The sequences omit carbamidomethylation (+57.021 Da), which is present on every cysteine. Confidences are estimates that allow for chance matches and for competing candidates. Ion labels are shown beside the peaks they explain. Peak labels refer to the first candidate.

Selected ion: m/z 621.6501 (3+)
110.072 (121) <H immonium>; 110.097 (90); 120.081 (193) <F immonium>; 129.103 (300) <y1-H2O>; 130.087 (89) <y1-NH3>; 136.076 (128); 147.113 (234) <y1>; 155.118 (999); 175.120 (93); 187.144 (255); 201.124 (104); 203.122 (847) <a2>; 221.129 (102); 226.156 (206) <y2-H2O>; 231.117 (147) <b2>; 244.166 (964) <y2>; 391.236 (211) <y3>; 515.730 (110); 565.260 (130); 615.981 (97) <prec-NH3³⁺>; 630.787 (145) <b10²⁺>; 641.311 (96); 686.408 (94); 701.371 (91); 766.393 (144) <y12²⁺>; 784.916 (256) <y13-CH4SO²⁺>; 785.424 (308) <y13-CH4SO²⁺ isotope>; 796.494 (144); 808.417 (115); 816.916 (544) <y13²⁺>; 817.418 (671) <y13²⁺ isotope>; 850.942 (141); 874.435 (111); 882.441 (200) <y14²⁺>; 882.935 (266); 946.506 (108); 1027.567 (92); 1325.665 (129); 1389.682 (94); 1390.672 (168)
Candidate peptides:
- VMTMM(+15.99)IRDHEVLFPK - 55%
- VMTM(+15.99)MIRDHEVLFPK - 40%
The doubt is over which residue is modified.

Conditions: This sample is of Homo sapiens origin. Protease: trypsin. Method used for fragmentation: HCD.